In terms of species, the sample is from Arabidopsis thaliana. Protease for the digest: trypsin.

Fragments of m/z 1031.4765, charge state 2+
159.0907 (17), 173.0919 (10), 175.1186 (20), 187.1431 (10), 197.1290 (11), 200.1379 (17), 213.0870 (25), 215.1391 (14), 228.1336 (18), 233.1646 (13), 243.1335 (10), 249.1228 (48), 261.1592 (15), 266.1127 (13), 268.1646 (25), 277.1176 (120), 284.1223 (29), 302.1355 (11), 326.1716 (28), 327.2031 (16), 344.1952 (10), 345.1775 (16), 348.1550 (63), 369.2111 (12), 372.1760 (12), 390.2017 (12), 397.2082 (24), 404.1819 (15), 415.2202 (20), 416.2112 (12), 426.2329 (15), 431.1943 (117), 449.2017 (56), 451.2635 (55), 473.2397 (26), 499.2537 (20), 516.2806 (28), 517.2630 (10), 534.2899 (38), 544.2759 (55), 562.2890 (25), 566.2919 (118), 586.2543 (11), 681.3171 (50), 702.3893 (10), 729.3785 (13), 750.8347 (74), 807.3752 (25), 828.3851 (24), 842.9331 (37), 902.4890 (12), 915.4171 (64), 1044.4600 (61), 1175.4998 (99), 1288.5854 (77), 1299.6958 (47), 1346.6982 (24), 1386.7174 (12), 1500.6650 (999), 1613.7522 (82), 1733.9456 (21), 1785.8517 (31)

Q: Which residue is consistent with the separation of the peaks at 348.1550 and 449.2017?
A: The observed gap, 101.0467, agrees with the residue mass of threonine (T), 101.0477.

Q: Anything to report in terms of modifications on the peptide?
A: Yes, as follows: deamidation on N13.

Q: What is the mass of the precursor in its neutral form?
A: Subtract 1.00728 from the m/z and multiply the result by 2: 2060.938 Da.

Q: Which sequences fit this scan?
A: FEATLPDIMESFN[Deamidated]DLYR
Assignment confidence: 99%
Close rivals: n/a

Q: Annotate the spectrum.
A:
m/z 175.1186: y1+
m/z 451.2635: y3+
m/z 566.2919: y4+
m/z 681.3171: y5+
m/z 828.3851: y6+
m/z 915.4171: y7+
m/z 1044.4600: y8+
m/z 1175.4998: y9+
m/z 1288.5854: y10+
m/z 1500.6650: y12+
m/z 750.8347: y12++
m/z 1613.7522: y13+
m/z 807.3752: y13++
m/z 277.1176: b2+
m/z 348.1550: b3+
m/z 449.2017: b4+
m/z 562.2890: b5+
m/z 431.1943: b4-H2O+
m/z 544.2759: b5-H2O+
m/z 249.1228: a2+
m/z 534.2899: a5+
m/z 173.0919: internal AT
m/z 187.1431: internal TL-CO
m/z 197.1290: internal TL-H2O
m/z 213.0870: internal PD
m/z 215.1391: internal TL
m/z 284.1223: internal EAT-H2O
m/z 302.1355: internal EAT
m/z 326.1716: internal LPD
m/z 415.2202: internal EATL
m/z 586.2543: internal PDIME